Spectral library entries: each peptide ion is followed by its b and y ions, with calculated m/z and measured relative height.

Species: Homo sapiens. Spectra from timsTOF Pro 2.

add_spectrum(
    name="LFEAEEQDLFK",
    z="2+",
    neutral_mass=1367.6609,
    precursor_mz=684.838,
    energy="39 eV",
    ms2={261.160: (20, "b2"), 294.181: (24, "y2"), 390.202: (36, "b3"), 407.265: (40, "y3"), 461.239: (38, "b4"), 522.292: (35, "y4"), 590.282: (34, "b5"), 650.351: (64, "y5"), 719.325: (10, "b6"), 779.393: (36, "y6"), 908.436: (88, "y7"), 962.410: (24, "b8"), 979.473: (100, "y8"), 1108.516: (73, "y9"), 1255.584: (38, "y10")}
)

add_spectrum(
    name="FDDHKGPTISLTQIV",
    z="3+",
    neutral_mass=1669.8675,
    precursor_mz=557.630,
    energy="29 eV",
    ms2={515.188: (40, "b4"), 549.764: (36, "b10^2+"), 606.306: (39, "b11^2+"), 643.283: (34, "b5"), 656.830: (57, "b12^2+"), 720.859: (100, "b13^2+"), 777.402: (34, "b14^2+"), 874.524: (5, "y8"), 1011.489: (29, "b9"), 1098.521: (20, "b10")}
)

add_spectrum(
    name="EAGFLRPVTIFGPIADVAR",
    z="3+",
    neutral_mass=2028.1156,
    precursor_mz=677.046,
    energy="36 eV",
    ms2={345.224: (20, "y3"), 371.216: (55, "y7^2+"), 399.727: (18, "y8^2+"), 405.177: (7, "b4"), 460.251: (29, "y4"), 473.261: (26, "y9^2+"), 486.269: (42, "b9^2+"), 531.289: (90, "y5"), 542.811: (29, "b10^2+"), 616.345: (33, "b11^2+"), 644.373: (58, "y6"), 644.856: (28, "b12^2+"), 674.362: (17, "b6"), 678.388: (22, "y13^2+"), 741.425: (90, "y7"), 756.438: (19, "y14^2+"), 798.447: (100, "y8"), 812.980: (17, "y15^2+"), 870.483: (14, "b8"), 886.515: (15, "y16^2+"), 915.025: (17, "y17^2+"), 945.515: (63, "y9"), 950.544: (31, "y18^2+"), 971.531: (24, "b9"), 1058.599: (5, "y10"), 1084.615: (43, "b10"), 1159.647: (17, "y11"), 1231.683: (13, "b11"), 1288.705: (34, "b12")}
)

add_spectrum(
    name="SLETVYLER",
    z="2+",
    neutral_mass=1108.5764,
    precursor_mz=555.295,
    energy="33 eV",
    ms2={201.123: (20, "b2"), 304.162: (34, "y2"), 330.166: (21, "b3"), 417.246: (57, "y3"), 431.214: (29, "b4"), 580.309: (49, "y4"), 679.377: (61, "y5"), 780.425: (47, "y6"), 806.429: (19, "b7"), 909.468: (100, "y7")}
)

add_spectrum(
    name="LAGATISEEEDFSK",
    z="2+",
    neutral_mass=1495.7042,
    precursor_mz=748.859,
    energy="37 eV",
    ms2={242.150: (63, "b3"), 313.187: (100, "b4"), 414.235: (20, "b5"), 527.319: (34, "b6"), 614.351: (44, "b7"), 754.325: (47, "y6"), 883.368: (96, "y7"), 970.400: (84, "y8"), 1083.484: (33, "y9"), 1184.532: (50, "y10"), 1312.590: (20, "y12"), 1383.627: (46, "y13")}
)

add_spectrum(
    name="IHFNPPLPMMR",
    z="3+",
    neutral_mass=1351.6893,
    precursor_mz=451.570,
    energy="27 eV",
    ms2={251.150: (65, "b2"), 353.687: (58, "b6^2+"), 398.219: (65, "b3"), 437.200: (42, "y3"), 512.262: (61, "b4"), 534.253: (100, "y4"), 609.314: (38, "b5"), 647.337: (67, "y5"), 706.367: (35, "b6"), 744.390: (63, "y6"), 819.451: (27, "b7"), 841.442: (23, "y7")}
)

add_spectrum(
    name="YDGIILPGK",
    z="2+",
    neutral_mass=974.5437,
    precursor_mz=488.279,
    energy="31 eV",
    ms2={204.134: (35, "y2"), 279.098: (46, "b2"), 301.187: (100, "y3"), 336.119: (21, "b3"), 414.271: (24, "y4"), 449.203: (42, "b4"), 527.355: (36, "y5"), 562.287: (41, "b5"), 640.439: (25, "y6"), 675.371: (15, "b6"), 697.461: (67, "y7"), 812.488: (24, "y8")}
)

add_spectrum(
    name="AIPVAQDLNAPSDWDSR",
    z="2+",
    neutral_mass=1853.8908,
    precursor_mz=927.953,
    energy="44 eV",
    ms2={262.151: (44, "y2"), 282.181: (24, "b3"), 377.178: (34, "y3"), 381.250: (31, "b4"), 452.287: (26, "b5"), 563.257: (36, "y4"), 580.345: (38, "b6"), 678.284: (25, "y5"), 695.372: (24, "b7"), 765.316: (13, "y6"), 808.456: (30, "b8"), 862.369: (100, "y7"), 922.499: (30, "b9"), 933.406: (37, "y8"), 993.536: (18, "b10"), 1047.449: (23, "y9"), 1160.533: (17, "y10"), 1275.560: (22, "y11"), 1403.619: (29, "y12"), 1474.656: (16, "y13"), 1478.727: (10, "b14"), 1573.724: (11, "y14"), 1670.777: (12, "y15")}
)

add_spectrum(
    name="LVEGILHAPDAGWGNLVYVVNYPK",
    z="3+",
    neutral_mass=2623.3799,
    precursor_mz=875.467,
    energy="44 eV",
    ms2={244.166: (41, "y2"), 399.224: (28, "b4"), 407.229: (47, "y3"), 512.308: (15, "b5"), 521.272: (26, "y4"), 620.340: (33, "y5"), 625.392: (21, "b6"), 680.356: (42, "b13^2+"), 719.409: (42, "y6"), 765.889: (17, "b15^2+"), 822.431: (8, "b16^2+"), 833.488: (24, "b8"), 871.965: (26, "b17^2+"), 882.472: (100, "y7"), 896.457: (26, "y16^2+"), 981.540: (32, "y8"), 1000.505: (21, "y18^2+"), 1045.568: (17, "b10"), 1094.625: (32, "y9"), 1116.605: (12, "b11"), 1173.626: (17, "b12"), 1206.621: (38, "y22^2+"), 1208.667: (18, "y10"), 1256.155: (25, "y23^2+"), 1265.689: (10, "y11"), 1416.727: (24, "b14"), 1530.770: (20, "b15")}
)

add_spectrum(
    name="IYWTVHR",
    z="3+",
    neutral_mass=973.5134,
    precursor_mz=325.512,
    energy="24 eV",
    ms2={277.155: (94, "b2"), 312.178: (75, "y2"), 411.246: (52, "y3"), 512.294: (100, "y4"), 663.350: (38, "b5"), 698.373: (66, "y5")}
)